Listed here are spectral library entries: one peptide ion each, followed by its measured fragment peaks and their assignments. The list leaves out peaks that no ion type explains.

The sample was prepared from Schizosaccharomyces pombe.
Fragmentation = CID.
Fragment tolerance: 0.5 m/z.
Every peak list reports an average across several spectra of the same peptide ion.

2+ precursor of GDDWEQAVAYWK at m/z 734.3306
    333.20 | 28 <y2>
    446.20 | 7 <a4>
    474.20 | 6 <b4>
    496.30 | 49 <y3>
    497.40 | 6 <y3 isotope>
    567.30 | 100 <y4>
    568.30 | 8 <y4 isotope>
    585.20 | 8 <b5-H2O>
    590.90 | 7 <y9++>
    603.10 | 13 <b5>
    666.30 | 28 <y5>
    667.40 | 5 <y5 isotope>
    714.20 | 6 <b6-NH3>
    719.30 | 5 <y6-H2O>
    725.30 | 18 <prec-H2O++>
    785.30 | 5 <b7-NH3>
    802.20 | 14 <b7>
    803.30 | 5 <b7 isotope>
    848.30 | 6 <y7-NH3>
    865.40 | 34 <y7>
    866.50 | 10 <y7 isotope>
    901.30 | 56 <b8>
    902.40 | 10 <b8 isotope>
    954.40 | 7 <b9-H2O>
    972.30 | 41 <b9>
    973.30 | 10 <b9 isotope>
    994.50 | 30 <y8>
    995.40 | 7 <y8 isotope>
    1117.30 | 8 <b10-H2O>
    1135.40 | 47 <b10>
    1136.40 | 10 <b10 isotope>
    1180.50 | 4 <y9>
    1303.40 | 6 <b11-H2O>
    1321.40 | 37 <b11>
    1322.40 | 10 <b11 isotope>
Reliability: 99%